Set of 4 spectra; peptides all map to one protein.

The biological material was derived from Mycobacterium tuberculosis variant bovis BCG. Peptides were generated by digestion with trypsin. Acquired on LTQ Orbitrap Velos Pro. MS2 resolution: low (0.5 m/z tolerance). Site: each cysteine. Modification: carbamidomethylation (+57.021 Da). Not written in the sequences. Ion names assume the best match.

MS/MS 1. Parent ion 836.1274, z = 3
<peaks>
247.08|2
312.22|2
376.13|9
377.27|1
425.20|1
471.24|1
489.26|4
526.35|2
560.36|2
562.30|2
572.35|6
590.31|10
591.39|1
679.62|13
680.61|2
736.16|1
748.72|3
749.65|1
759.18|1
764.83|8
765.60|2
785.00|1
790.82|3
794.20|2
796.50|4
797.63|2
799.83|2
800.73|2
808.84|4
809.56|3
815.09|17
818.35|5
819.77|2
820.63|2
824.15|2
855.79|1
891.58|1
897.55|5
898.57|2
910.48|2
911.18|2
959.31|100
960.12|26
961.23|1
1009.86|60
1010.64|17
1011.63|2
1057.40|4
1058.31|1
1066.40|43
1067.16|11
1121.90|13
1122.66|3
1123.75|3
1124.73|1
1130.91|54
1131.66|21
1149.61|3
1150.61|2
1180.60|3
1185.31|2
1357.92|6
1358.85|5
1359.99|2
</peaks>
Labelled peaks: 376.13: b3; 377.27: b3 isotope; 489.26: b4; 572.35: b5-18; 590.31: b5; 591.39: b5 isotope; 679.62: y12^2; 764.83: y14^2; 796.50: y7; 797.63: y7 isotope; 897.55: y8; 898.57: y8 isotope; 959.31: y17^2; 1009.86: y18^2; 1010.64: y9; 1011.63: y9 isotope; 1066.40: y19^2; 1121.90: y20-18^2; 1130.91: y20^2; 1131.66: b10-18 or b20^2; 1149.61: b10; 1150.61: b10 isotope; 1180.60: b21^2; 1357.92: y12; 1358.85: y12 isotope
Top hit: M[Oxidation]VELTPYEGIPHLITPIITQPK
Conf.: confident, 99%

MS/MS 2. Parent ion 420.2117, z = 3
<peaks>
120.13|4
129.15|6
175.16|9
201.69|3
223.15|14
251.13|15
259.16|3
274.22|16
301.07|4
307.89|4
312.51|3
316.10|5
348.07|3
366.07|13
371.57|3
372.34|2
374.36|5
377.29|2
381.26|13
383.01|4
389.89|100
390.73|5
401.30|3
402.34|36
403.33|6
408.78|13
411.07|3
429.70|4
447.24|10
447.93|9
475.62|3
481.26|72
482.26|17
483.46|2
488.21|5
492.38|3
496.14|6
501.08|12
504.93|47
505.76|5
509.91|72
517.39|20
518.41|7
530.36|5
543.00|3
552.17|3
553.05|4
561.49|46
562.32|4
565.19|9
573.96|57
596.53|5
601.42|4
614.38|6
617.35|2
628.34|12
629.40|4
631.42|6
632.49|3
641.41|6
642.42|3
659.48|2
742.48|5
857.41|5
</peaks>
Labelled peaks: 120.13: imm(F); 175.16: y1; 223.15: a2; 251.13: b2; 274.22: y2; 366.07: b3; 389.89: y6^2; 402.34: y3; 403.33: y3 isotope; 447.24: y7^2; 481.26: b4; 482.26: b4 isotope; 504.93: y8^2; 517.39: y4; 518.41: y4 isotope; 543.00: b9^2; 561.49: y9^2; 628.34: b5; 629.40: b5 isotope; 631.42: y5; 632.49: y5 isotope; 742.48: b6; 857.41: b7
Top hit: HIDDFNDKVR
Conf.: confident, 99%

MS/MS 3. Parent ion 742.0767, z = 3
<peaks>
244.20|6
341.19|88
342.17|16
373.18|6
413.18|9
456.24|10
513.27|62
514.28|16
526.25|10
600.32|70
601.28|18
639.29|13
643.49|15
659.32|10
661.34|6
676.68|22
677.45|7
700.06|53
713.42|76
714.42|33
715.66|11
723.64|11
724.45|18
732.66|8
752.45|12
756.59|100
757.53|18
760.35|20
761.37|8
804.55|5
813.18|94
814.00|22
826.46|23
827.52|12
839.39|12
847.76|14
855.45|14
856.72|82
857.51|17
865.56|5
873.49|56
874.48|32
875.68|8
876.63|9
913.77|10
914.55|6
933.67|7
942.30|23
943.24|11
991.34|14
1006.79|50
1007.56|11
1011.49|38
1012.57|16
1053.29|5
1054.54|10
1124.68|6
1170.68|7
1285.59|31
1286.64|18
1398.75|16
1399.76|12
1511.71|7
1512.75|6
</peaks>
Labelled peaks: 244.20: y2; 341.19: y3; 456.24: y4; 513.27: y5; 514.28: y5 isotope; 600.32: y6; 601.28: y6 isotope; 643.49: b12^2; 659.32: b6; 676.68: y13^2; 700.06: b13^2; 713.42: y7; 714.42: y7 isotope; 756.59: b14^2; 760.35: b7; 761.37: b7 isotope; 813.18: b15^2; 826.46: y8; 827.52: y8 isotope; 847.76: b16-18^2; 855.45: b8-18; 856.72: b16^2; 873.49: b8; 874.48: b8 isotope; 913.77: y17^2; 942.30: y18^2; 991.34: b19^2; 1006.79: y19^2; 1054.54: y10; 1170.68: b11; 1285.59: b12; 1286.64: b12 isotope; 1398.75: b13; 1399.76: b13 isotope; 1511.71: b14; 1512.75: b14 isotope
Top hit: IVEGPYTLPSLDLLISGDPPK
Conf.: confident, 99%

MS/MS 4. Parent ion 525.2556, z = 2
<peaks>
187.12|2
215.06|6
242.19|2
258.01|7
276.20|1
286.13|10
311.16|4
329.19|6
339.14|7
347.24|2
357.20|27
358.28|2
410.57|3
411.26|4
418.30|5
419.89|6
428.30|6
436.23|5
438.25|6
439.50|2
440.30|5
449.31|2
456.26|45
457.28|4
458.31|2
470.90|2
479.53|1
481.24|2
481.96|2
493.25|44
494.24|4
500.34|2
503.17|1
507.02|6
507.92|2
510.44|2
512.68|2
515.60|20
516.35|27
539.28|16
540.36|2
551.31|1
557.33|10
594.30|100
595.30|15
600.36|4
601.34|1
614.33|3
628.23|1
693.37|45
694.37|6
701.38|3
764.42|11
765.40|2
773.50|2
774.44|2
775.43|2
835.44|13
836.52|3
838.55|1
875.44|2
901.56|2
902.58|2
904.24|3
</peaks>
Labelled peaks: 215.06: b2; 276.20: y2; 286.13: b3; 329.19: a4; 339.14: b4-18; 357.20: b4; 358.28: b4 isotope; 428.30: a5; 436.23: y3; 438.25: b5-18; 456.26: b5; 457.28: b5 isotope; 493.25: y4; 494.24: y4 isotope; 516.35: prec-18^2; 539.28: b6-18; 540.36: b6-18 isotope; 557.33: b6; 594.30: y5; 595.30: y5 isotope; 614.33: b7; 693.37: y6; 694.37: y6 isotope; 764.42: y7; 765.40: y7 isotope; 774.44: b8; 835.44: y8; 836.52: y8 isotope; 875.44: b9
Top hit: VDAAVTGCTR
Conf.: confident, 99%

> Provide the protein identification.
DNA translocase FtsK (ftsK, P9WNA3).

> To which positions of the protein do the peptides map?
IVEGPYTLPSLDLLISGDPPK (337-357), VDAAVTGCTR (379-388), MVELTPYEGIPHLITPIITQPK (528-549), HIDDFNDKVR (576-585).

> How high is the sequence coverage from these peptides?
8% of the protein: 63 of 831 residues.